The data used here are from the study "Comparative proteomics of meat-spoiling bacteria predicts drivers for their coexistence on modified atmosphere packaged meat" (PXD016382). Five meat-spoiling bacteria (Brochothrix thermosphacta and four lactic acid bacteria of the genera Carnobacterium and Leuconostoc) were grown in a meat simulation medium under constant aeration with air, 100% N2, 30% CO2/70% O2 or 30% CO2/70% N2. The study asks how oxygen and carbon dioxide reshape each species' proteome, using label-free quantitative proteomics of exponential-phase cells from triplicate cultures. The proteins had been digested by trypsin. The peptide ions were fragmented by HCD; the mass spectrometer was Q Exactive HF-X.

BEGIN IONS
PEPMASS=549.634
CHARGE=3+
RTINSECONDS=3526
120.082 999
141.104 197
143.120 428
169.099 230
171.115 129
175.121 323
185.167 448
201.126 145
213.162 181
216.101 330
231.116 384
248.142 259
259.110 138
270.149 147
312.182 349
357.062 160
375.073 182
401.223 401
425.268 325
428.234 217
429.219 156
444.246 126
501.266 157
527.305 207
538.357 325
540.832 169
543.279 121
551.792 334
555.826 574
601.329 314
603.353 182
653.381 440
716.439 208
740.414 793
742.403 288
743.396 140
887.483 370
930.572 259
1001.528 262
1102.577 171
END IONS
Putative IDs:
1. QFGIVTNFSDLLHR	99%
Mods: none; Calculated monoisotopic mass: 1645.8576 Da; Intensity explained: 72%; Backbone bonds with an ion: 10 of 13
Fragment matches: 175.12 y1, 312.18 y2, 425.27 y3, 538.36 y4, 653.38 y5, 740.41 y6, 887.48 y7, 444.25 y7 2+, 1001.53 y8, 501.27 y8 2+, 1102.58 y9, 551.79 y9 2+, 601.33 y10 2+, 543.28 y9-NH3 2+, 259.11 b2-NH3, 428.23 b4-H2O, 429.22 b4-NH3, 527.31 b5-H2O, 742.40 b7-H2O, 248.14 a2, 143.12 int GI-CO, 171.12 int GI, 185.17 int IV-CO, 201.13 int VT, 213.16 int IV, 216.10 int TN, 120.08 imm. F